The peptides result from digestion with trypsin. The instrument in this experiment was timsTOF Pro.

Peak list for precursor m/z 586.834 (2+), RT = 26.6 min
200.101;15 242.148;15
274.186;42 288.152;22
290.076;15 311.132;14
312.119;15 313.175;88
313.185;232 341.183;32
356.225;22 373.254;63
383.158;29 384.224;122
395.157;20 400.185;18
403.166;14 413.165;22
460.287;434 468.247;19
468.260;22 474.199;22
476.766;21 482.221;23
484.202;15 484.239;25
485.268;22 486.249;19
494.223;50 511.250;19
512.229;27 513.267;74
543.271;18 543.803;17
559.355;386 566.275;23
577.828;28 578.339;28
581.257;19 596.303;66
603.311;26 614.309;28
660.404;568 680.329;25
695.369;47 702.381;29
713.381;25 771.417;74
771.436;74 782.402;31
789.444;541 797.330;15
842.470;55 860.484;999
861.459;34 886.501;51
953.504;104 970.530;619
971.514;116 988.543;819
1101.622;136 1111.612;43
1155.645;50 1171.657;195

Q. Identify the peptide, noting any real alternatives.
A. ALQAETVSVVR
Assignment confidence: 0.99
Not ruled out: -

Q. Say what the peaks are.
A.
int QA: 200.101
int LQ: 242.148
y(2): 274.186
b(3): 313.185
y(3)-NH3: 356.225
y(3): 373.254
b(4): 384.224
y(4): 460.287
a(5): 485.268
b(5): 513.267
y(5): 559.355
parent-H2O²⁺: 577.828
b(6)-H2O: 596.303
b(6): 614.309
y(6): 660.404
b(7)-H2O: 695.369
b(7): 713.381
y(7)-H2O: 771.436
b(8)-H2O: 782.402
y(7): 789.444
y(8)-H2O: 842.470
y(8): 860.484
y(9)-H2O: 970.530
y(9)-NH3: 971.514
y(9): 988.543
y(10): 1101.622